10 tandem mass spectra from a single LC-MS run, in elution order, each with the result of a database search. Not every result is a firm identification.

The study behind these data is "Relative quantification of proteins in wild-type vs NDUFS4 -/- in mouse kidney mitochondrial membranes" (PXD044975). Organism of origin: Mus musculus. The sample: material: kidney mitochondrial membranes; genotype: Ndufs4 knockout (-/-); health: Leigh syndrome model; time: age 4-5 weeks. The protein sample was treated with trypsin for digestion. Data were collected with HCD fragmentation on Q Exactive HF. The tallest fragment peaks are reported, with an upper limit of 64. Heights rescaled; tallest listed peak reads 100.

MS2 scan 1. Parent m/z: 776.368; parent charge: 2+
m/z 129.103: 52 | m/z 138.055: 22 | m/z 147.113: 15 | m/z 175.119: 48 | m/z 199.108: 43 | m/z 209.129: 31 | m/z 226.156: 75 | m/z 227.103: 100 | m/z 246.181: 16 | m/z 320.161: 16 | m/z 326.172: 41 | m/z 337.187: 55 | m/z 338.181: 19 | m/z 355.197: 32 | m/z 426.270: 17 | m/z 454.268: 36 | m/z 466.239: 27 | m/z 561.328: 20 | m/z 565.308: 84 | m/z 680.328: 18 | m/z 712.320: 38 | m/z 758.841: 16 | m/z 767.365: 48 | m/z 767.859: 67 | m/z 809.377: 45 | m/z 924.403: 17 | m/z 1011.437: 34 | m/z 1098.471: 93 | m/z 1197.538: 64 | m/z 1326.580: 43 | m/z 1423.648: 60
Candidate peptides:
1. KPEVSSDEDVQYR - 0.99
Mods: none; Explained intensity: 88%; Precursor neutral mass: 1550.721 Da; Specificity: one end was not made by the enzyme
Assignments: y1 (175.119), y2 (338.181), y3 (466.239), y4 (565.308), y5 (680.328), y6 (809.377), y7 (924.403), y8 (1011.437), y9 (1098.471), y10 (1197.538), y11 (1326.580), y12 (1423.648), y12++ (712.320), b2 (226.156), b3 (355.197), b4 (454.268), b2-NH3 (209.129), b3-H2O (337.187), a4 (426.270), p-H2O++ (767.365), p-NH3++ (767.859), int. PE-CO (199.108), int. PE (227.103), int. PEV (326.172)

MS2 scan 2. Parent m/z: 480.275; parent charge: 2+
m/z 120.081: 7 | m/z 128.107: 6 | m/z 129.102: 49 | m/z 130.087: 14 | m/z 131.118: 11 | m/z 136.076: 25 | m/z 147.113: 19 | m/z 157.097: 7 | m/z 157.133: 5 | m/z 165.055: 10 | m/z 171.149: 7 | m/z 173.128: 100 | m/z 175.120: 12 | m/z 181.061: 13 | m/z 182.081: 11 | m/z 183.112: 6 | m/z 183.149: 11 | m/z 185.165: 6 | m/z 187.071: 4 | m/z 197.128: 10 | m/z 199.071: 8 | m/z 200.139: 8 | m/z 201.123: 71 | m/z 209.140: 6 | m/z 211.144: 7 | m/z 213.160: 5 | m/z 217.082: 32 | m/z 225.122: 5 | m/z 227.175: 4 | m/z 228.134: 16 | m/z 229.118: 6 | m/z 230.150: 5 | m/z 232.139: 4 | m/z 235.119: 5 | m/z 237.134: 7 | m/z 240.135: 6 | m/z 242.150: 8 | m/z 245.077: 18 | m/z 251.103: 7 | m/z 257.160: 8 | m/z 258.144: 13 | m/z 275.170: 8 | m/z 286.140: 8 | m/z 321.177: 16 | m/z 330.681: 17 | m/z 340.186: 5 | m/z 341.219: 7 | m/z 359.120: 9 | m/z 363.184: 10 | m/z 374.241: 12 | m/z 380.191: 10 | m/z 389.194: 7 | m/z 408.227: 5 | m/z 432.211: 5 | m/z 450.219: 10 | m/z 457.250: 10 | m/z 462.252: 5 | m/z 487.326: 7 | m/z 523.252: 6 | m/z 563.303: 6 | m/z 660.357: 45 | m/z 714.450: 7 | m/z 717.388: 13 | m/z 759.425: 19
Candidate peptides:
1. TVVPLESSK - 0.99
Mods: none; Explained intensity: 46%; Precursor neutral mass: 958.535 Da; Specificity: one end was not made by the enzyme
Assignments: y1 (147.113), y3 (321.177), y4 (450.219), y5 (563.303), y6 (660.357), y6++ (330.681), y7 (759.425), b2 (201.123), y1-H2O (129.102), y1-NH3 (130.087), y4-H2O (432.211), b2-H2O (183.112), a2 (173.128), int. PLE (340.186)

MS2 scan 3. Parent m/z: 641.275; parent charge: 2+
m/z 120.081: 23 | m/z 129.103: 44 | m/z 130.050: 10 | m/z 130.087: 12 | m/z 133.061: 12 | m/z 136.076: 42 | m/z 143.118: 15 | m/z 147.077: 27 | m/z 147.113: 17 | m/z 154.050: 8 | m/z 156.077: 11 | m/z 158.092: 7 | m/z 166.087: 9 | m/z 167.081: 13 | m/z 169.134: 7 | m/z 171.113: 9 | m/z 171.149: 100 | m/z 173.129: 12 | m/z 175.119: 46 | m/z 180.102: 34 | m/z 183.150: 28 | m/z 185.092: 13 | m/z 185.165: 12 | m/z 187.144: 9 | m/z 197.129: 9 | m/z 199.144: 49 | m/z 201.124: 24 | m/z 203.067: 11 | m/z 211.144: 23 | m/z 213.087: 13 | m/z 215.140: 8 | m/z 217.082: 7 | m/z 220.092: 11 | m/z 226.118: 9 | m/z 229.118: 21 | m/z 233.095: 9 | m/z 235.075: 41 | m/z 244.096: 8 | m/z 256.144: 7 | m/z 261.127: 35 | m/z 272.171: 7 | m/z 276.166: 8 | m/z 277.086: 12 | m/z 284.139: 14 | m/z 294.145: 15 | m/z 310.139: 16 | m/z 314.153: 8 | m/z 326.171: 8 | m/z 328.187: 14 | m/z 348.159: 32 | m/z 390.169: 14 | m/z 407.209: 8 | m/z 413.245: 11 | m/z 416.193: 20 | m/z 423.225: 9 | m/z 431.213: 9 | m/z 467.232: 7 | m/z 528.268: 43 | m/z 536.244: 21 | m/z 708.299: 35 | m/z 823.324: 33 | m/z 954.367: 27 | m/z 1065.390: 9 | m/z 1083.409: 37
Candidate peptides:
1. VVEMDGDEMTR - 0.99
Mods: none; Explained intensity: 31%; Precursor neutral mass: 1280.535 Da; Specificity: one end was not made by the enzyme
Assignments: y1 (175.119), y2 (276.166), y3 (407.209), y6 (708.299), y7 (823.324), y8 (954.367), y9 (1083.409), b2 (199.144), b3 (328.187), y1-NH3 (158.092), y9-H2O (1065.390), a2 (171.149)

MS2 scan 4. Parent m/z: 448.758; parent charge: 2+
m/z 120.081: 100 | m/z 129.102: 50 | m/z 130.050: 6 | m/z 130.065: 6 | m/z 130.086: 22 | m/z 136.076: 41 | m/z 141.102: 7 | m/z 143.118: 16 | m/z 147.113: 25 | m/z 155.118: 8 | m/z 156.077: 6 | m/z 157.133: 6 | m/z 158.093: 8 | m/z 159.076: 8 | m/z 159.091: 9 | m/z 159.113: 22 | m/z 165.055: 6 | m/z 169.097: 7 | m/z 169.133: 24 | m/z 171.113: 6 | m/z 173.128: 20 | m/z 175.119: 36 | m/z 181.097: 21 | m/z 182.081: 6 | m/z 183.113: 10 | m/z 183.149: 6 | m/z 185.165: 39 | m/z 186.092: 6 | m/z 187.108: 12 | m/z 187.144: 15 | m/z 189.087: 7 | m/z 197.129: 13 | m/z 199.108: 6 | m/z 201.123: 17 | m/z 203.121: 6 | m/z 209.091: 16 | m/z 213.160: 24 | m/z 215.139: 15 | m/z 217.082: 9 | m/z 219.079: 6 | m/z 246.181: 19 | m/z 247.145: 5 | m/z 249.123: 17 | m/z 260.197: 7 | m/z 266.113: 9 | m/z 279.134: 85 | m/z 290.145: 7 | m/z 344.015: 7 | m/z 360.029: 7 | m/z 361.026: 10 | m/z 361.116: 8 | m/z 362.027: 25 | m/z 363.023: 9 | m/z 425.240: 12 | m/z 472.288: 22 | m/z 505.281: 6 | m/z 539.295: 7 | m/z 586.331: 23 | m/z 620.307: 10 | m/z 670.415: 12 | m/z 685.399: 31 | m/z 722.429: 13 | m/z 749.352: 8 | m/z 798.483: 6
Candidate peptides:
1. EPPVLDVK - 0.60
Precursor neutral mass: 895.501 Da
Assignments: y1 (147.113), y2 (246.181), y6 (670.415), y1-H2O (129.102), y1-NH3 (130.086), b2-H2O (209.091), a2 (199.108)

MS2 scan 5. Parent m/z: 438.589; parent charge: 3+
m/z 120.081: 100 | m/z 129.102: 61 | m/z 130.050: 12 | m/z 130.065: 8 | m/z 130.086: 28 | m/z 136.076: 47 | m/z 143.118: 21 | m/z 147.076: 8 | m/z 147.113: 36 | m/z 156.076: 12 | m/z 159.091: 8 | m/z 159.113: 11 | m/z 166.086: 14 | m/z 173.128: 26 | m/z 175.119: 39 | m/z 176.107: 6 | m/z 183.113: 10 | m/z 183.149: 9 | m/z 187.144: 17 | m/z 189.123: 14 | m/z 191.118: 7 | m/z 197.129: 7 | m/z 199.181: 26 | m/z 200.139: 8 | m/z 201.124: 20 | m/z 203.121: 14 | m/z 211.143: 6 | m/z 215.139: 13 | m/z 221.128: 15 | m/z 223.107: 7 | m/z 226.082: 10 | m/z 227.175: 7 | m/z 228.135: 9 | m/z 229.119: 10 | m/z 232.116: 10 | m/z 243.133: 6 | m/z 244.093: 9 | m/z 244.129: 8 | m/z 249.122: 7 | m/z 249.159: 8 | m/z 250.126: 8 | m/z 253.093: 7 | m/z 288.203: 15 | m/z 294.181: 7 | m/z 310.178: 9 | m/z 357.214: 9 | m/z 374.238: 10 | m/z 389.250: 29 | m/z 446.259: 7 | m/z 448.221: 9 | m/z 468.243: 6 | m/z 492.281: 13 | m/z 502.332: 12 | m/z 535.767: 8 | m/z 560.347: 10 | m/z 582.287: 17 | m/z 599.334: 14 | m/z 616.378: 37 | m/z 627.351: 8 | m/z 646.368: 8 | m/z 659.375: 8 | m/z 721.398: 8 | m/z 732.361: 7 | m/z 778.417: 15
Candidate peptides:
1. KDLQNVNITLR - 0.99
Mods: none; Explained intensity: 18%; Precursor neutral mass: 1312.745 Da; Specificity: one end was not made by the enzyme
Assignments: y1 (175.119), y2 (288.203), y3 (389.250), y4 (502.332), y5 (616.378), b2 (244.129), b3 (357.214), b4-NH3 (468.243), b5-NH3 (582.287)

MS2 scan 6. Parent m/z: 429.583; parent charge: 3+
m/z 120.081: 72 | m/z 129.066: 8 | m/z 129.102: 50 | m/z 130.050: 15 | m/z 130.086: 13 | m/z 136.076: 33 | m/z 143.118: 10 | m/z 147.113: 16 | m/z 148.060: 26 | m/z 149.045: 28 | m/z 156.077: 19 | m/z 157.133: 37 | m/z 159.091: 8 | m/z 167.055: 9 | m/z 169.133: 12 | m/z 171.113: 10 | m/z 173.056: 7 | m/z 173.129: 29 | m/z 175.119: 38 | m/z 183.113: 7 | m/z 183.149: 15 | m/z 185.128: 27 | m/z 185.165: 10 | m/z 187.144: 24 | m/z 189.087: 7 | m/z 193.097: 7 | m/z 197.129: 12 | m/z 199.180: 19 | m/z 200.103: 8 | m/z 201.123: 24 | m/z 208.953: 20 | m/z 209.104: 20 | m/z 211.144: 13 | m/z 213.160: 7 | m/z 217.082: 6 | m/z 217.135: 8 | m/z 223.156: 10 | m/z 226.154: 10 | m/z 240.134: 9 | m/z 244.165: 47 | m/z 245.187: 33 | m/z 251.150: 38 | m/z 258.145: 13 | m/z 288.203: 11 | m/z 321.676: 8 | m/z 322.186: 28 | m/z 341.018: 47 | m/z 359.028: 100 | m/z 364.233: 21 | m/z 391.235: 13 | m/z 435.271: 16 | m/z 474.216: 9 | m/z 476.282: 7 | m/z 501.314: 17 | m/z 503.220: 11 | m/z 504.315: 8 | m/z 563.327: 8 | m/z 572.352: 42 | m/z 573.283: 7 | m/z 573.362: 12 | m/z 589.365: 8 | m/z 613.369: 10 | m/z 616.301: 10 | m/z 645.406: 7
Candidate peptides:
1. SEKEVPLIFPK - 0.95
Mods: none; Explained intensity: 21%; Precursor neutral mass: 1285.727 Da; Specificity: one end was not made by the enzyme
Assignments: y1 (147.113), y2 (244.165), y3 (391.235), y4 (504.315), b2 (217.082), b4 (474.216), b5 (573.283), y1-H2O (129.102), y1-NH3 (130.086), y2-H2O (226.154), a2 (189.087), imm(F) (120.081)

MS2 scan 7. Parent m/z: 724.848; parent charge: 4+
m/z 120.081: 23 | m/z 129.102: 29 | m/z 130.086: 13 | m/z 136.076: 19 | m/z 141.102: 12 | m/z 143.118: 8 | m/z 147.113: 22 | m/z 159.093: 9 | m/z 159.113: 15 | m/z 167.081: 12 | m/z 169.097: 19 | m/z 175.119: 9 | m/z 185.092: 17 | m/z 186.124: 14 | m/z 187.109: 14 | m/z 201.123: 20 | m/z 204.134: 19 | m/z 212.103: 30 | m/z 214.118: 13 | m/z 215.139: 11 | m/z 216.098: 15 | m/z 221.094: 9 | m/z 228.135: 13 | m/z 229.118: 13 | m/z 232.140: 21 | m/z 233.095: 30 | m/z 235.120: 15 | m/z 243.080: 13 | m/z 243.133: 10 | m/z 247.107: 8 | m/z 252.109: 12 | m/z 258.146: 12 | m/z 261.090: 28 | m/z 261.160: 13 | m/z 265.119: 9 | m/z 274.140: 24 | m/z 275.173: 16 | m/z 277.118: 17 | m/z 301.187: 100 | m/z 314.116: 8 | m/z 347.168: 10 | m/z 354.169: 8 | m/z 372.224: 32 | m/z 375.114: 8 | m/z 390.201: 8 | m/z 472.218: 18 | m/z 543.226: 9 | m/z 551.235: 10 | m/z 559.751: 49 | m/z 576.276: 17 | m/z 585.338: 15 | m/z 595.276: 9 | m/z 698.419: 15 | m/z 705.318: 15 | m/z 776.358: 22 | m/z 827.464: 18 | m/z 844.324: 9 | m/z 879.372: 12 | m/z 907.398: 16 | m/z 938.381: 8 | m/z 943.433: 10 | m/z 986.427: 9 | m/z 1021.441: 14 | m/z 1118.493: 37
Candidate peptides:
1. NHKEEMSQLTGQN(+0.98)SGDVNVEINVAPGK - 0.70
2. NHKEEMSQLTGQNSGDVN(+0.98)VEINVAPGK - 0.05
3. N(+0.98)HKEEMSQLTGQNSGDVNVEINVAPGK - 0.05
The fragments leave the site open.
Precursor neutral mass: 2895.363 Da
Assignments for the first candidate: y1 (147.113), y2 (204.134), y3 (301.187), y4 (372.224), y6 (585.338), y7 (698.419), y8 (827.464), b2 (252.109), b16++ (879.372), y1-H2O (129.102), y1-NH3 (130.086), y2-H2O (186.124), y2-NH3 (187.109), int. N(+0.98)SGD (375.114)

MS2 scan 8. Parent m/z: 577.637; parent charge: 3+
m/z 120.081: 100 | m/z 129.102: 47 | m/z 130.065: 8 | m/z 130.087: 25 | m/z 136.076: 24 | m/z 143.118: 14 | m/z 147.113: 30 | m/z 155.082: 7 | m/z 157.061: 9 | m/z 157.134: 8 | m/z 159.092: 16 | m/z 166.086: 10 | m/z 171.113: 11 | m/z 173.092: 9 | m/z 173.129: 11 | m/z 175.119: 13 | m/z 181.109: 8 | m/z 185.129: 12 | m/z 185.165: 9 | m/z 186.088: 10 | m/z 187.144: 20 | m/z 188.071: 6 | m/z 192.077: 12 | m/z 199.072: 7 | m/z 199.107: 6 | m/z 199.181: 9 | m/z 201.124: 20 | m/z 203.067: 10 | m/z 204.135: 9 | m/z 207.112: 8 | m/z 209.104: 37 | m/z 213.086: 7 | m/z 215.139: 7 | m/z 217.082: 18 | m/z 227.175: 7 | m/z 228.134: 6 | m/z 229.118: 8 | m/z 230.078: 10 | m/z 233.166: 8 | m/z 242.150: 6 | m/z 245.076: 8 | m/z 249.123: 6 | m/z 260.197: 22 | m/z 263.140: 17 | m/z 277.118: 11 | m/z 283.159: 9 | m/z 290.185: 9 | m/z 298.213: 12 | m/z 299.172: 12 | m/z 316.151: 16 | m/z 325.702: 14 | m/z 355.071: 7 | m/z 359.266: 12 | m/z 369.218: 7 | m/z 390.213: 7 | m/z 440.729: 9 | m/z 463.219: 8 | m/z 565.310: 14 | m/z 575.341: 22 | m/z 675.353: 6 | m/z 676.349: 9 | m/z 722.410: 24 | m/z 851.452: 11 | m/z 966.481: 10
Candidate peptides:
1. AHKLDISDEFSEVIK - 0.99
Mods: none; Explained intensity: 46%; Precursor neutral mass: 1729.889 Da; Specificity: one end was not made by the enzyme
Assignments: y1 (147.113), y2 (260.197), y3 (359.266), y5 (575.341), y6 (722.410), y7 (851.452), y8 (966.481), b2 (209.104), b5 (565.310), b5++ (283.159), b8++ (440.729), y1-H2O (129.102), y1-NH3 (130.087), a2 (181.109), int. DIS (316.151), int. FSEV (463.219), imm(F) (120.081)

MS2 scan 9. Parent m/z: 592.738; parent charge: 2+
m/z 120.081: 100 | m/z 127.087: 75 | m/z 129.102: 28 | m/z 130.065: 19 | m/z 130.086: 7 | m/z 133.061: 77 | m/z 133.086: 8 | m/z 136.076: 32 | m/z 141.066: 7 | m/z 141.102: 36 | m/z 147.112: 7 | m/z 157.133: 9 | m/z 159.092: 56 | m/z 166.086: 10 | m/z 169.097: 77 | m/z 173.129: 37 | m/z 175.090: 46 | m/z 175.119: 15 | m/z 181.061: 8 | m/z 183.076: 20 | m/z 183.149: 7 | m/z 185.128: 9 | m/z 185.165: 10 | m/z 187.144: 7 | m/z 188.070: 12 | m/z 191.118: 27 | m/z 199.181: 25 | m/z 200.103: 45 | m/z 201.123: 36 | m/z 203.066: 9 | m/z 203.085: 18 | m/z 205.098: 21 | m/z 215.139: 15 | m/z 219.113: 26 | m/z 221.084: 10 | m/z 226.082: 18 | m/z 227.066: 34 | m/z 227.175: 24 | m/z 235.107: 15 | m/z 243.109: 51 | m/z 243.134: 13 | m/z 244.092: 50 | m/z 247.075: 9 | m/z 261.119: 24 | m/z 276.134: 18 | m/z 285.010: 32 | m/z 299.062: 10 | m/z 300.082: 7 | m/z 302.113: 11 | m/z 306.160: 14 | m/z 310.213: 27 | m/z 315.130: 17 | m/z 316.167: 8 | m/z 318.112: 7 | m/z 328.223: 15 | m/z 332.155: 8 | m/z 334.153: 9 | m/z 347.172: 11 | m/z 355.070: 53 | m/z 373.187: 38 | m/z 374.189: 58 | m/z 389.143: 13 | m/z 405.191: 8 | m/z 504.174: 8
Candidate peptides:
1. AMDSDWFAQN - 0.98
Mods: none; Explained intensity: 32%; Precursor neutral mass: 1183.461 Da; Specificity: one end was not made by the enzyme
Assignments: y1 (133.061), y2 (261.119), y3 (332.155), b2 (203.085), b3 (318.112), y2-H2O (243.109), y2-NH3 (244.092), y3-NH3 (315.130), a2 (175.090), int. FAQ (347.172), int. SDW (389.143), int. WFA (405.191), int. DSDW (504.174), imm(F) (120.081), imm(W) (159.092)

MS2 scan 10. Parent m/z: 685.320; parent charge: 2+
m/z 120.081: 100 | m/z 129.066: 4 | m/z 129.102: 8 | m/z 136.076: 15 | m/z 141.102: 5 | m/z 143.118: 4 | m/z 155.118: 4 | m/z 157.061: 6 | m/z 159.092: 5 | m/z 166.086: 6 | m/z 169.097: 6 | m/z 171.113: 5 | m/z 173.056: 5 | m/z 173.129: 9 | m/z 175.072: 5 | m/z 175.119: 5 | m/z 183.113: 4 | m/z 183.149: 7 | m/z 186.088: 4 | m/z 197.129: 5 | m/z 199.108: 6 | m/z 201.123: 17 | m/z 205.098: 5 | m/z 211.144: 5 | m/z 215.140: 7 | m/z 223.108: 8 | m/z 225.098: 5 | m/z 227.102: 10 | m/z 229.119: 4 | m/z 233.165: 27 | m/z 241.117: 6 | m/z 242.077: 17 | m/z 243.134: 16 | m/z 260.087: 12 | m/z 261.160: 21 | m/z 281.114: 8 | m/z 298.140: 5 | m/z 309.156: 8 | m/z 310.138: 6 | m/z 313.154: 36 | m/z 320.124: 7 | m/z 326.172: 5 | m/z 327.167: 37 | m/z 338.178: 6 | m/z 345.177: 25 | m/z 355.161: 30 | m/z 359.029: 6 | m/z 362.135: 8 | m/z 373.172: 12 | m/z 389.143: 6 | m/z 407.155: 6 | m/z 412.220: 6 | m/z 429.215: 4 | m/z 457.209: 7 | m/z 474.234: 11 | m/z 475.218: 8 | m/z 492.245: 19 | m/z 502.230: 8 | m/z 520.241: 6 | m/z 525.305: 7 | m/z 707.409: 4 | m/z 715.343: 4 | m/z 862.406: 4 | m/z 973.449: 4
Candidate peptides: no confident match
Precursor neutral mass: 1368.625 Da